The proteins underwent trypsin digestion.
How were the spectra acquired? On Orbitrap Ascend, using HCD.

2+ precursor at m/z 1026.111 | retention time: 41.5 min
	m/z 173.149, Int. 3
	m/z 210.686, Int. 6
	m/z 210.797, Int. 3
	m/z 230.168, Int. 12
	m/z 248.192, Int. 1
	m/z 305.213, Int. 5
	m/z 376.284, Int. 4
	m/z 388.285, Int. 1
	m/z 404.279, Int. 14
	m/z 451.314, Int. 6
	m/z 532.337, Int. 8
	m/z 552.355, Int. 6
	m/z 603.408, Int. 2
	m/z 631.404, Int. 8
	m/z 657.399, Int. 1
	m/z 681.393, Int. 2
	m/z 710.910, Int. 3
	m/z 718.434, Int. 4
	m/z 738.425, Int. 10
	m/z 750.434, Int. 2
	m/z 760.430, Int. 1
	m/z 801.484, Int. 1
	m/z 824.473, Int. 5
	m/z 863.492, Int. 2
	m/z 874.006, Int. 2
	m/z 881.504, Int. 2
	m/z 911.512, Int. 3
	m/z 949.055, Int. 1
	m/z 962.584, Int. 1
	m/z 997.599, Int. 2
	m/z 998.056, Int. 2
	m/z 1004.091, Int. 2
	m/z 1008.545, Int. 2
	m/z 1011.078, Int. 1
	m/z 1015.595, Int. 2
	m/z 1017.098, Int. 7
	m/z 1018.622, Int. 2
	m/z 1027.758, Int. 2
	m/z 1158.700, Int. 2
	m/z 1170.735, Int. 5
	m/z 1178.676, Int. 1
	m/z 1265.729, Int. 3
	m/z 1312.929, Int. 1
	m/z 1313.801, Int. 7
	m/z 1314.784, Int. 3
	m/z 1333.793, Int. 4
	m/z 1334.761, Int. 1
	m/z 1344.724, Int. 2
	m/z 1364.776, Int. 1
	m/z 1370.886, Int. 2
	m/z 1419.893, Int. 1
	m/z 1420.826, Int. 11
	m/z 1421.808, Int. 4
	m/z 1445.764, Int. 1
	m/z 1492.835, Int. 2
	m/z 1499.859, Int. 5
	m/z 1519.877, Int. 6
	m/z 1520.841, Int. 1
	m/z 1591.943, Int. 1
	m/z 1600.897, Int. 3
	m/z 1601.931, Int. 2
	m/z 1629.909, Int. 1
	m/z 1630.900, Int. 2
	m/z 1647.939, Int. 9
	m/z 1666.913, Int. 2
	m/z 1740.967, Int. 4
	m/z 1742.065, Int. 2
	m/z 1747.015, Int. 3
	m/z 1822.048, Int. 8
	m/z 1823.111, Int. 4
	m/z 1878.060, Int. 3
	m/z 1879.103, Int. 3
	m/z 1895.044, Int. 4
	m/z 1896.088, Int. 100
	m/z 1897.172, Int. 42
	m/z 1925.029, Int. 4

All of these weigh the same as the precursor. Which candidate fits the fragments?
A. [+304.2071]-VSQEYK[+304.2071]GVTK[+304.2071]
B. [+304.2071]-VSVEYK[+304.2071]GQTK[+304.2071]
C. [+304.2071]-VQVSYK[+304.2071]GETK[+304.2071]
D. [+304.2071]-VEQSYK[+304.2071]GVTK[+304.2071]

(C)
b and y ion matches: 7 for A, 8 for B, 19 for C and 7 for D.

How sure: 99%
Annotation: 305.213 tag ion, 376.284 a1, 404.279 b1, 451.314 y1, 532.337 b2, 552.355 y2, 603.408 a3, 631.404 b3, 657.399 b6^2+, 681.393 y3, 710.910 y7^2+, 718.434 b4, 738.425 y4, 750.434 b8^2+, 824.473 y9^2+, 863.492 b5-H2O, 881.504 b5, 1017.098 precursor-H2O^2+, 1170.735 y5, 1313.801 b6, 1333.793 y6, 1420.826 y7, 1499.859 b8, 1519.877 y8, 1600.897 b9, 1629.909 y9-H2O, 1630.900 y9-NH3, 1647.939 y9